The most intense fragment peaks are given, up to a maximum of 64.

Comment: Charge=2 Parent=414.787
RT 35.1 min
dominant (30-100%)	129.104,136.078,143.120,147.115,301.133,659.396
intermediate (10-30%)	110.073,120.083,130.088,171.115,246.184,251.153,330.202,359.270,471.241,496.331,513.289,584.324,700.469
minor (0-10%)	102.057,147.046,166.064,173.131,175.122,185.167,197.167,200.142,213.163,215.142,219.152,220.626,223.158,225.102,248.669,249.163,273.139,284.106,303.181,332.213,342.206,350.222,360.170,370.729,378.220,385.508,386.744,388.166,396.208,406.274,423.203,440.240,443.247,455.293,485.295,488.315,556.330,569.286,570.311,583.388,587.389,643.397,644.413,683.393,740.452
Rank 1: KIVELVK
Conf.: 0.70
Runners-up: KLVELVK - 0.30
Mass alone cannot separate the I and L versions.
Interpreted peaks for the first candidate: y1 at 147.115 | y2 at 246.184 | y3 at 359.270 | y4 at 488.315 | y5 at 587.389 | y6 at 700.469 | b5 at 583.388 | y1-18 at 129.104 | y1-17 at 130.088 | parent-17^2 at 406.274 | imm. E at 102.057

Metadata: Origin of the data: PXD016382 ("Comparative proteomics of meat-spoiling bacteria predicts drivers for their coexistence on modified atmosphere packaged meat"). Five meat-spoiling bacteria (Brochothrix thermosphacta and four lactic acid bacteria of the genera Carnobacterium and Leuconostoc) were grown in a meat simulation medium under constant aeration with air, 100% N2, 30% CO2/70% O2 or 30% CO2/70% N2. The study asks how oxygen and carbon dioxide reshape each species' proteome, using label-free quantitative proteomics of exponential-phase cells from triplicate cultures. Experimental condition: material: bacterial cells; medium: meat simulation medium; time: exponential growth phase. Digestion protease: trypsin. Instrument: Q Exactive HF-X, HCD.